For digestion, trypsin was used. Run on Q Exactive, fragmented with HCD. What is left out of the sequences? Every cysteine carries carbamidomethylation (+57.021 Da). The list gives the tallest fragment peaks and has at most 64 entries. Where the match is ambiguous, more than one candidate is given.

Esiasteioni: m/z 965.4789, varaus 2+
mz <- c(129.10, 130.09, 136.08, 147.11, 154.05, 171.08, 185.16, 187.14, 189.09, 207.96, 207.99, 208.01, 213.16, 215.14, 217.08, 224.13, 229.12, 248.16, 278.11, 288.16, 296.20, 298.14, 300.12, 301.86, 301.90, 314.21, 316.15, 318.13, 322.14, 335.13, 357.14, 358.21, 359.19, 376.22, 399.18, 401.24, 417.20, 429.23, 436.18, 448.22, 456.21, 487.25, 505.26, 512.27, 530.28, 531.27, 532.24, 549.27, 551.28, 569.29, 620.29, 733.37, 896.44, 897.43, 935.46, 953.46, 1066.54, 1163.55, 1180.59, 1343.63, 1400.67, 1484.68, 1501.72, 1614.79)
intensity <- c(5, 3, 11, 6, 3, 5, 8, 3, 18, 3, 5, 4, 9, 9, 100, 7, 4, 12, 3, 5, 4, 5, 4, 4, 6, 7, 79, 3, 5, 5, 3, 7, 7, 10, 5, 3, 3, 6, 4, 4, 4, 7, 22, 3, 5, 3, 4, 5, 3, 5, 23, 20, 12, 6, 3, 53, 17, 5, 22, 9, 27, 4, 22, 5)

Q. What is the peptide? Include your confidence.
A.
  SEVLTGYNLGYLDEQTK (confident)

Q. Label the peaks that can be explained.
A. {"b2": 217.08, "b3": 316.15, "y8": 953.46, "y12": 1400.67, "y5": 620.29, "y4": 505.26, "y10": 1180.59, "y13": 1501.72, "y6": 733.37, "a2": 189.09, "y9": 1066.54, "y7": 896.44, "y2": 248.16, "imm. Y": 136.08, "y3": 376.22, "int. VL": 213.16, "int. LT": 215.14, "int. VL-CO": 185.16, "y3-H2O": 358.21, "int. VLT": 314.21, "y3-NH3": 359.19, "y4-H2O": 487.25, "y1": 147.11, "b4": 429.23, "b3-H2O": 298.14, "a3": 288.16, "b5": 530.28, "y10-NH3": 1163.55, "y14": 1614.79, "b6-H2O": 569.29, "y1-H2O": 129.10, "int. GYN": 335.13, "int. TGY": 322.14, "int. TGYN": 436.18, "int. EV": 229.12, "int. GYNL": 448.22, "y13-NH3": 1484.68, "int. VLT-H2O": 296.20, "int. LT-CO": 187.14, "b5-H2O": 512.27, "y1-NH3": 130.09, "int. YN": 278.11}

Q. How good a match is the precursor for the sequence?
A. theoretical_mz=965.4756; error=+3.4 ppm.

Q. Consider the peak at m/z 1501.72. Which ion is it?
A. The signal at m/z 1501.72 is annotated y13: the last 13 residues (TGYNLGYLDEQTK), charge 1+.